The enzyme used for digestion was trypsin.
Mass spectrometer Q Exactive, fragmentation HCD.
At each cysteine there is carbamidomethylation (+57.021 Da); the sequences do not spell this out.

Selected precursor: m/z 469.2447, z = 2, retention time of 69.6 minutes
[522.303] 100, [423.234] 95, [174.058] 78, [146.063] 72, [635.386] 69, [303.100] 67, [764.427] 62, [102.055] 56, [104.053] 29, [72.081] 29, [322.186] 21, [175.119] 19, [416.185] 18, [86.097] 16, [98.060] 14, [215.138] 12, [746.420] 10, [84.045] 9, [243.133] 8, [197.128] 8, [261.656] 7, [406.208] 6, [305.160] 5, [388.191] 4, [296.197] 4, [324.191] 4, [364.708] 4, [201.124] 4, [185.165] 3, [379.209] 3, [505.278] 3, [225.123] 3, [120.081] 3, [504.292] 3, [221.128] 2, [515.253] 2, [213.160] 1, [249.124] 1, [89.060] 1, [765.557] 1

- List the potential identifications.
  (ac)-MELVTFR [99%]

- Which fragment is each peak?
  imm V 72.081, imm E-H2O 84.045, imm L/I 86.097, imm E 102.055, imm M 104.053, imm F 120.081, a(1)+ 146.063, b(1)+ 174.058, y(1)+ 175.119, internal-LV-CO 185.165, internal-VT 201.124, internal-LV 213.160, internal-EL-CO 215.138, internal-TF-CO 221.128, internal-EL-H2O 225.123, internal-EL 243.133, internal-TF 249.124, y(4)++ 261.656, b(2)+ 303.100, y(2)-NH3+ 305.160, y(2)+ 322.186, a(3)+ 388.191, y(3)-NH3+ 406.208, b(3)+ 416.185, y(3)+ 423.234, y(4)-H2O+ 504.292, y(4)-NH3+ 505.278, b(4)+ 515.253, y(4)+ 522.303, y(5)+ 635.386, y(6)-H2O+ 746.420, y(6)+ 764.427

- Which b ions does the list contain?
  b1, b2, b3 and b4.

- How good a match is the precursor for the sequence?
  Against the calculated m/z of 469.2442, the error is +1.0 ppm.

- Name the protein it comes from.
  Zinc finger protein 595 (ZNF595, Q8IYB9), residues 1 to 7.